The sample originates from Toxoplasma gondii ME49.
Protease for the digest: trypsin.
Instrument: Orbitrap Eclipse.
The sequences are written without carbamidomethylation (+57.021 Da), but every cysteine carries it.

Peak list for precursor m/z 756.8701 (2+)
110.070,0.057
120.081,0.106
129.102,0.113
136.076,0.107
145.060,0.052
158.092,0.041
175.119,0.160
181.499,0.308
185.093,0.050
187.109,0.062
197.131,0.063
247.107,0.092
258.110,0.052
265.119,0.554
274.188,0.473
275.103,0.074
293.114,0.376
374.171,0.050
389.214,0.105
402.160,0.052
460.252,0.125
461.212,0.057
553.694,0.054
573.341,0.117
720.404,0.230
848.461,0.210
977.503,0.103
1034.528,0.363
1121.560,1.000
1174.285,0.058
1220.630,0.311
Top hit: EYVSGEQFLADVR (prob. 0.99)
Mods: none | Elemental formula: C67H101N17O23 | Matched intensity: 85% | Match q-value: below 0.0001 | Taxon: Toxoplasma gondii | Observed mass: 1511.726 Da | Stretches of unproven order: E1-Y2
Assignments:
y1	175.12
y2	274.19
y3	389.21
y4	460.25
y5	573.34
y6	720.40
y7	848.46
y8	977.50
y9	1034.53
y10	1121.56
y11	1220.63
b2	293.11
y1-NH3	158.09
b2-H2O	275.10
b3-H2O	374.17
a2	265.12
SG internal	145.06
VS internal	187.11
EQ internal	258.11
SGEQ internal	402.16
imm. F	120.08
imm. Y	136.08